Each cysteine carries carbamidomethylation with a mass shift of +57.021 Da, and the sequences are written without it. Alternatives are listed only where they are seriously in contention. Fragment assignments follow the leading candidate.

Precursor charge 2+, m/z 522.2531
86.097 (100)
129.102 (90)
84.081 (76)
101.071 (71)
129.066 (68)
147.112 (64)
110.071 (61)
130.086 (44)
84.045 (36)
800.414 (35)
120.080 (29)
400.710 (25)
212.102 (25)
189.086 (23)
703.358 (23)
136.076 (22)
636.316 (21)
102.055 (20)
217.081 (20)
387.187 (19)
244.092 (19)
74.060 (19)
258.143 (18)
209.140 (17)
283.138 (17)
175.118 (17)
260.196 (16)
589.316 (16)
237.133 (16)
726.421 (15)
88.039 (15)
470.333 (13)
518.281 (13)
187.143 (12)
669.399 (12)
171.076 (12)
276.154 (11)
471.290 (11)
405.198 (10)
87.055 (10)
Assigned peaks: 147.112 is y1 +K, 276.154 is y2 +E, 405.198 is y3 +E, 518.281 is y4 +L, 589.316 is y5 +A, 703.358 is y6 +N, 800.414 is y7 +P, 400.710 is y7^2, 129.066 is b2 +GA, 244.092 is b3 +D, 129.102 is y1-H2O, 130.086 is y1-NH3, 258.143 is y2-H2O, 387.187 is y3-H2O, 101.071 is a2, 212.102 is internal PN, 283.138 is internal PNA, 84.045 is E-H2O immonium, 84.081 is K-NH3 immonium, 86.097 is L/I immonium, 87.055 is N immonium, 88.039 is D immonium, 102.055 is E immonium
Peptide candidates:
#1 GADPNALEEK	secure, 99%
Modifications: none
Formula: C43H70N12O18
Monoisotopic mass: 1042.4931 Da
Error: -1.4 ppm
Matched intensity: 71%
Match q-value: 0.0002
Measured neutral mass: 1042.492 Da

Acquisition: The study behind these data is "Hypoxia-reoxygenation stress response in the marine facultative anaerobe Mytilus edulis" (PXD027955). Sample from Mytilus edulis. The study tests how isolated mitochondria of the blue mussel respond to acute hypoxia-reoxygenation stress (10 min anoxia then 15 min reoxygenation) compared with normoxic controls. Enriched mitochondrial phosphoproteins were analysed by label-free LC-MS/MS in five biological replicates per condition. The sample: material: digestive gland mitochondria; extract: phosphoprotein enrichment; treatment: normoxic control. Enzyme used for proteolysis: trypsin. MS/MS acquired on Q Exactive.